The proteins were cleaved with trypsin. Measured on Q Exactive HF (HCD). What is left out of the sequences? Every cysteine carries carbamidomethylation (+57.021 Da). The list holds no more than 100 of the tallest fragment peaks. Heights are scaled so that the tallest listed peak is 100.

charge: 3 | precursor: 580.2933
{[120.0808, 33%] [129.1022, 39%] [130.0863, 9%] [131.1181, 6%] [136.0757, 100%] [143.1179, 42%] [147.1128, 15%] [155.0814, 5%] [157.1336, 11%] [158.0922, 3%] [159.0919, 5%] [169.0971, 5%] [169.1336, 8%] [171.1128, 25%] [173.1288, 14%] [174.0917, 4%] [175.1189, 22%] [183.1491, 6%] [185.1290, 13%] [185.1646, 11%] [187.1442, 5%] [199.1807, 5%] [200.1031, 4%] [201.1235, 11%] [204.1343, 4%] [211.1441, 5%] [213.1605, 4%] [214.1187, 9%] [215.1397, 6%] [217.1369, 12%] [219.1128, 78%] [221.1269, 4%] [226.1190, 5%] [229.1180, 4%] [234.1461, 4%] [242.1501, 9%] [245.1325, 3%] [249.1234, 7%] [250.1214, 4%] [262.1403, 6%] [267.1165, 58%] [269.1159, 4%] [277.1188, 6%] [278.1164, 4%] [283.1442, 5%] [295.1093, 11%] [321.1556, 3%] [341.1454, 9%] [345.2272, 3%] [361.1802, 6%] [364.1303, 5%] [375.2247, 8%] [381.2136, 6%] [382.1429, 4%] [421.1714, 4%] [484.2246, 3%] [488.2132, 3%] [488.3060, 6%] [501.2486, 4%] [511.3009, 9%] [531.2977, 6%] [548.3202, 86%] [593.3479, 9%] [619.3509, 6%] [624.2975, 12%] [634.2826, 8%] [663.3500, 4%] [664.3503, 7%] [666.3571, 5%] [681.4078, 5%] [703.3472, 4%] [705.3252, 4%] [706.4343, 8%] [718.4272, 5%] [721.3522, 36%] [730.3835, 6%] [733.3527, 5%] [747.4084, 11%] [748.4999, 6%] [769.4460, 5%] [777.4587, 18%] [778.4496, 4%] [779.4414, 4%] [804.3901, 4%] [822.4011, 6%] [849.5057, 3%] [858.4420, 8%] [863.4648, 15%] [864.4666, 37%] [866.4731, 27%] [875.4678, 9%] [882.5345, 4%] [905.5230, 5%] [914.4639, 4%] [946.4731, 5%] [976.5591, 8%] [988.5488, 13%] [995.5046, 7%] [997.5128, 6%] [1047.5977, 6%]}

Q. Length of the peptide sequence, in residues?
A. 16 amino acid residues.

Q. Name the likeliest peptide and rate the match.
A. VNYEQVALTPGADFSK
Reliability: high

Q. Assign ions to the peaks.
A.
  120.08 Imm-F
  129.10 y1-H2O
  130.09 y1-NH3
  136.08 Imm-Y
  147.11 y1
  214.12 b2
  226.12 int(PGA)
  234.15 y2
  341.15 int(PGAD)
  361.18 y7++
  381.21 y3
  421.17 int(YEQ)
  488.21 b4-H2O
  624.30 y6
  634.28 b5
  703.35 y7-H2O
  721.35 y7
  733.35 b6
  804.39 b7
  822.40 y8
Probably co-isolated: IAAQAITFIGR [z=2] - y1 175.12, b2 185.13, y3 345.23, y7 777.46, y8 905.52, y9 976.56, y10 1047.60